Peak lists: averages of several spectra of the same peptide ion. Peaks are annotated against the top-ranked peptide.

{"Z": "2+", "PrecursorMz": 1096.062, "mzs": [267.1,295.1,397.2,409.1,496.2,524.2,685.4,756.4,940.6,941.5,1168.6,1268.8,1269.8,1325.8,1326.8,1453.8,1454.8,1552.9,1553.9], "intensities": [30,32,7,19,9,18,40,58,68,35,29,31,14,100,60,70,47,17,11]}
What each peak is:
  685.4 y7+
  756.4 y8+ +A
  940.6 y10+ +AL
  1268.8 y14+
  1325.8 y15+ +G
  1453.8 y16+ +Q
  1552.9 y17+ +V
  295.1 b2+ +M(+15.99)F
  409.1 b3+ +N
  524.2 b4+ +D
  267.1 a2+
  496.2 a4+
  941.5 y10+ iso1
  1269.8 y14+ iso1
  1326.8 y15+ iso1
  1454.8 y16+ iso1
  1553.9 y17+ iso1
Candidates, best first: {"M(+15.99)FNDDVQGTAGVALAGLLGAVR": "90%"}
Modified residues: oxidation on M1
Formula: C94H155N27O31S
Explained intensity: 95%
Cleavages seen: 10 of 21
Residues the ladder does not order: M1-F2, T9-V12, A13-L14, G16-R22

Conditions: Species: Zea mays. Spectra were acquired by HCD fragmentation. Fragment tolerance: 0.5 m/z.